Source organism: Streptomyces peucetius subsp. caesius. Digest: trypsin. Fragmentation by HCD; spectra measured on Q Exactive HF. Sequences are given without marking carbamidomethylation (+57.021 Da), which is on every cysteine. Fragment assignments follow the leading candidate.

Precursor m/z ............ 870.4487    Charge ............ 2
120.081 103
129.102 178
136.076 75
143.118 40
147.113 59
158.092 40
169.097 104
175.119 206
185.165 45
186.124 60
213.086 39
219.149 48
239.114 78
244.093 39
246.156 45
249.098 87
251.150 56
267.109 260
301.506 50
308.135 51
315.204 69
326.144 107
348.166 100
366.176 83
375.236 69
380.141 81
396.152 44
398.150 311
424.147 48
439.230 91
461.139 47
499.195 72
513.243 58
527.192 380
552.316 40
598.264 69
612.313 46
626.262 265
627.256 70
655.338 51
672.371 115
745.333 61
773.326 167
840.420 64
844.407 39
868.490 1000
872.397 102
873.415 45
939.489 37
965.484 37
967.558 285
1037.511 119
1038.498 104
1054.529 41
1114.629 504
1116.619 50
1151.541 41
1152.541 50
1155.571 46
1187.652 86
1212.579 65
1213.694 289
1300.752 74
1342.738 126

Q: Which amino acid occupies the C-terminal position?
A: Arginine, i.e. R.

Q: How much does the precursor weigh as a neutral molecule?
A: 1738.883 Da = 2 × (m/z − 1.00728).

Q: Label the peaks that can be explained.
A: 120.081 imm F, 158.092 y(1)-NH3, 169.097 int(PA), 175.119 y(1), 239.114 int(EH-CO), 249.098 int(EH-H2O), 267.109 int(EH), 348.166 int(HEV-H2O), 366.176 int(HEV), 375.236 y(3), 380.141 b(3)-H2O, 396.152 int(EHE), 398.150 b(3), 499.195 a(4), 513.243 int(HEVF), 527.192 b(4), 598.264 a(5), 626.262 b(5), 655.338 y(6)-NH3, 672.371 y(6), 745.333 a(6), 773.326 b(6), 844.407 a(7), 868.490 y(8), 872.397 b(7), 967.558 y(9), 1114.629 y(10), 1213.694 y(11), 1342.738 y(12)

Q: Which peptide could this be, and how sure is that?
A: MEHEVFVPVPAETVR (high)

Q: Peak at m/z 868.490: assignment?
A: mz=868.490; ion=y(8); description=the last 8 residues (PVPAETVR), charge 1+

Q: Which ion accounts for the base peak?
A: m/z: 868.490 | Ion: y(8) | Description: the last 8 residues (PVPAETVR), charge 1+